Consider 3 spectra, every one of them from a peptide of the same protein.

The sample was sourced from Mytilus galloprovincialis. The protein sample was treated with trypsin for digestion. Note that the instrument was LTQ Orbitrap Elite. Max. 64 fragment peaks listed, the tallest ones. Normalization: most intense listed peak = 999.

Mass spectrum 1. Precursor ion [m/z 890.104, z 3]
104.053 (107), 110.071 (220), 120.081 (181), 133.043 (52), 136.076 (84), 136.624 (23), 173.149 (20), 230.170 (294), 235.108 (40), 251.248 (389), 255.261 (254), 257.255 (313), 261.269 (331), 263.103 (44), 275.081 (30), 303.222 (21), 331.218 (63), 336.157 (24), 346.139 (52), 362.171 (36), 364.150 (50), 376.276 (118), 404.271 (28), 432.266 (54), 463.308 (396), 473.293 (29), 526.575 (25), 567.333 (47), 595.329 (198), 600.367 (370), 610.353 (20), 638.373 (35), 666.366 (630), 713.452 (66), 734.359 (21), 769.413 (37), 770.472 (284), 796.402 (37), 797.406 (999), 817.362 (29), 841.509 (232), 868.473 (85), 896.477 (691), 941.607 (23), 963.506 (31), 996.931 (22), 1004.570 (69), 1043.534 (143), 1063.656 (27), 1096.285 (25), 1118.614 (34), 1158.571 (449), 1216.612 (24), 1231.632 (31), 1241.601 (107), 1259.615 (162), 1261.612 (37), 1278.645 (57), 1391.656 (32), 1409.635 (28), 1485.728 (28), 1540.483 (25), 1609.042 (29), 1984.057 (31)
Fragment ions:
104.053  imm M
110.071  imm H
120.081  imm F
133.043  imm C(cam)
136.076  imm Y
230.170  intact tag
235.108  internal YA
263.103  internal FD
275.081  internal C(+57.02)N
303.222  a1
331.218  b1
336.157  internal TYA
346.139  internal FDT-H2O
362.171  internal VFD
364.150  internal FDT
376.276  y1
404.271  a2
432.266  b2
463.308  y2
567.333  a3
595.329  b3
600.367  y3
638.373  a4
666.366  b4
713.452  y4
769.413  a5
770.472  y5
797.406  b5
841.509  y6
896.477  b6
1004.570  y7
1043.534  b7
1118.614  y8
1158.571  b8
1241.601  b9-H2O
1259.615  b9
1261.612  y9-NH3
1278.645  y9
Rank 1: (+229.16)-TTYAMVFDTMC(+57.02)NYAGLHSK(+229.16)
Confidence: secure, 99%

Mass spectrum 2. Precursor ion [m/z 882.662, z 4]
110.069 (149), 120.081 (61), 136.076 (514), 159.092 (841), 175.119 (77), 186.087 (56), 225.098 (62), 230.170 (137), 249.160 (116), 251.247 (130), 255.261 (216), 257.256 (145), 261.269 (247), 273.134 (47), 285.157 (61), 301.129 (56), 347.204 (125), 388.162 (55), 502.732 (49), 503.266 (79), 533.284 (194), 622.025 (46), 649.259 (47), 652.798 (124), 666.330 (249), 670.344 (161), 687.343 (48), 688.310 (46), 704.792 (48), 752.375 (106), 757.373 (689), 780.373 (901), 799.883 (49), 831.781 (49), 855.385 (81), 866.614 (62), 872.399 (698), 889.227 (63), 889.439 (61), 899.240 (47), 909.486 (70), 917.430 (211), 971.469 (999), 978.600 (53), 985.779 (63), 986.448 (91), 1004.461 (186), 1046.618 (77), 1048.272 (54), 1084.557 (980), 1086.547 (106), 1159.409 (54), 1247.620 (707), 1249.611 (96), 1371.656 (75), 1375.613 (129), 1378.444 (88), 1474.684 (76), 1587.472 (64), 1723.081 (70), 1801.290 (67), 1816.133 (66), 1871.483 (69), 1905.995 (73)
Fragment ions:
110.069  imm H
136.076  imm Y
159.092  imm W
175.119  y1
186.087  internal NA
225.098  internal HS
230.170  intact tag
273.134  internal WN-CO
285.157  internal NAV
301.129  internal WN
347.204  y3
388.162  internal SWN
502.732  b7²⁺
503.266  b3
533.284  y4
652.798  b9²⁺
666.330  b4
670.344  y5
688.310  b10²⁺
752.375  a5
757.373  y6
780.373  b5
872.399  y7
889.439  a6
917.430  b6
971.469  y8
986.448  b7-H2O
1004.461  b7
1084.557  y9
1247.620  y10
1375.613  b10
1474.684  b11
Rank 1: (+229.16)-GSEYNHSWNAVYIDDNWYLVDSHWATR
Confidence: secure, 99%

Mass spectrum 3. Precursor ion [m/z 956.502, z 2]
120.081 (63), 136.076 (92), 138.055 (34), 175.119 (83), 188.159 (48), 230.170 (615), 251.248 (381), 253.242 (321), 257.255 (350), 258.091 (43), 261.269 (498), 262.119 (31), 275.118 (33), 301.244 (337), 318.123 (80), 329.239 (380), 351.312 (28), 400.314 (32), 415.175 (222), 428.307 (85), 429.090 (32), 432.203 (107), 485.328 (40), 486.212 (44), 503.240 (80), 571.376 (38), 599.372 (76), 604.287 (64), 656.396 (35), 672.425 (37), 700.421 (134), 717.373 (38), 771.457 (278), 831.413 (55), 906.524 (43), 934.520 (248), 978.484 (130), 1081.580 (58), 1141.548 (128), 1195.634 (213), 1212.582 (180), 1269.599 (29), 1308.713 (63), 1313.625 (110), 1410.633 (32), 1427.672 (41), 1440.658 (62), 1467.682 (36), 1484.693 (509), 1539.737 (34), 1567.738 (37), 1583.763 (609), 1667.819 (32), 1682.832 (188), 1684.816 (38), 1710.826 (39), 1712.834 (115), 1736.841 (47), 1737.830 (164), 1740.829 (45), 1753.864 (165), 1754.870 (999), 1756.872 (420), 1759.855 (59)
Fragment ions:
120.081  imm F
136.076  imm Y
175.119  y1
230.170  intact tag
258.091  internal PC(+57.02)
262.119  internal FN
301.244  a1
318.123  y2-NH3
329.239  b1
400.314  a2
415.175  y3-NH3
428.307  b2
432.203  y3
485.328  b3
486.212  y4-NH3
503.240  y4
571.376  a4
599.372  b4
604.287  y5
672.425  a5
700.421  b5
717.373  y6
771.457  b6
831.413  y7
906.524  a7
934.520  b7
978.484  y8
1081.580  b8
1141.548  y9
1195.634  b9
1212.582  y10
1308.713  b10
1313.625  y11
1427.672  y12
1467.682  y13-NH3
1484.693  y13
1583.763  y14
Rank 1: (+229.16)-VVGNTAYFNITAPC(+57.02)R
Confidence: secure, 99%

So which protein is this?
Transglutaminase-like domain-containing protein (MGAL_10B086807, A0A8B6H439).

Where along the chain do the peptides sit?
GSEYNHSWNAVYIDDNWYLVDSHWATR (151-177), TTYAMVFDTMCNYAGLHSK (725-743), VVGNTAYFNITAPCR (1036-1050).

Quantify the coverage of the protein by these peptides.
Coverage 5% (61/1306 residues).